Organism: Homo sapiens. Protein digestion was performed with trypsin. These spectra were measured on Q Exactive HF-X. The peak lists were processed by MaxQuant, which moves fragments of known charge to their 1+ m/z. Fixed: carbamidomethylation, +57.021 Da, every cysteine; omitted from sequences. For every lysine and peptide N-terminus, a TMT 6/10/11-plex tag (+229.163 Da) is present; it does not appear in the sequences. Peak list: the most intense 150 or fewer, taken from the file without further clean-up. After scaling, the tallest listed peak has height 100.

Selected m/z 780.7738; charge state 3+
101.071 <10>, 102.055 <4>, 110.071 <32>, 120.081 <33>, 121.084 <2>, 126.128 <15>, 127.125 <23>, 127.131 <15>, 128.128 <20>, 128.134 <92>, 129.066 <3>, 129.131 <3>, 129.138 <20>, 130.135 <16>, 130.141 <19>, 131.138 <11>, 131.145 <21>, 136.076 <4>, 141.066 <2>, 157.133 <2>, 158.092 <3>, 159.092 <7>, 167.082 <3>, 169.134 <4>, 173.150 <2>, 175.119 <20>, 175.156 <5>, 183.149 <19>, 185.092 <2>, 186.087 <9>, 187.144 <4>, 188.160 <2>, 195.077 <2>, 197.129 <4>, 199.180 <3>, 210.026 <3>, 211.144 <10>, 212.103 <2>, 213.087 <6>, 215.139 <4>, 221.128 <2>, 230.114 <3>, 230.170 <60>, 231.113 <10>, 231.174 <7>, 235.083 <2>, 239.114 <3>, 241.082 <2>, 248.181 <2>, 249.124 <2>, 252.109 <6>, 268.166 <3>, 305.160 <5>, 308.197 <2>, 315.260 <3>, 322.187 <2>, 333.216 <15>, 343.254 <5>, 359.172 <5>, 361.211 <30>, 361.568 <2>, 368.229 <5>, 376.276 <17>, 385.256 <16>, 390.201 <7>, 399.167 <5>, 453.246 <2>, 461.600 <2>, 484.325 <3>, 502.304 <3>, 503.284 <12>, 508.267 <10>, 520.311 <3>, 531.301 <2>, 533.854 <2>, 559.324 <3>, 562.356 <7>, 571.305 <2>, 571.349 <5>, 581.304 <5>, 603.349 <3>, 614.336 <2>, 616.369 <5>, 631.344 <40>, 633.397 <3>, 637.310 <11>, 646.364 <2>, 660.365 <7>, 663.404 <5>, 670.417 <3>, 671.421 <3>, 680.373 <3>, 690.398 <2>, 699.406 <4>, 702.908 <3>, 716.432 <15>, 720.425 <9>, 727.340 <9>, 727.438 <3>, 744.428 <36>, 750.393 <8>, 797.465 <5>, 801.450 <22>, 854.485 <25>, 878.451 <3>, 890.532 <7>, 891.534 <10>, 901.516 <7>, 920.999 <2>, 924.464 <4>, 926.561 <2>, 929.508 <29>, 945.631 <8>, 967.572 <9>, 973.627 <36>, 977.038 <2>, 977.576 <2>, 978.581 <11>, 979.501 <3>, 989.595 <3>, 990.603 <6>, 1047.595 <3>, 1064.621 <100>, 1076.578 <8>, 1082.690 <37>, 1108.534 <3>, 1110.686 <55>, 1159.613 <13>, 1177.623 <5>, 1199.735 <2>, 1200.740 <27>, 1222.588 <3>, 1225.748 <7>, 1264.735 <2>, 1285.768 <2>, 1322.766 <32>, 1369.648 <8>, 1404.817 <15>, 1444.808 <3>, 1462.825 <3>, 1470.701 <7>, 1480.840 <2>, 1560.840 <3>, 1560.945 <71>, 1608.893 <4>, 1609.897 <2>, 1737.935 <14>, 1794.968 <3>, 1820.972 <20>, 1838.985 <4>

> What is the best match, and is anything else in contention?
* LCQIGQFTVPLGGQQVPLR | very strong

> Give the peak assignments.
1064.621 = y(10), 128.134 = reporter ion, 230.170 = tag ion, 631.344 = b(3), 744.428 = b(4), 120.081 = imm. F, 929.508 = b(6), 854.485 = y(8), 127.125 = reporter ion, 801.450 = b(5), 131.145 = reporter ion, 128.128 = reporter ion, 175.119 = y(1), 129.138 = reporter ion, 130.141 = reporter ion, 130.135 = reporter ion, 385.256 = y(3), 716.432 = a(4), 127.131 = reporter ion, 126.128 = reporter ion, 1159.613 = b(8)-18, 503.284 = b(2), 131.138 = reporter ion, 101.071 = imm. Q, 967.572 = y(9), 1076.578 = b(7), 901.516 = a(6), 231.174 = tag ion 13C, 581.304 = internal PLGGQQ, 368.229 = y(3)-17, 1177.623 = b(8), 797.465 = y(7), 343.254 = b(1), 1838.985 = b(15)-18, 1047.595 = y(10)-17, 603.349 = a(3), 158.092 = y(1)-17, 129.131 = reporter ion, 484.325 = y(4), 315.260 = a(1), 268.166 = internal PLG, 453.246 = internal QQVP, 121.084 = imm. F 13C, 1264.735 = y(12)

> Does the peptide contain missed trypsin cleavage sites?
No.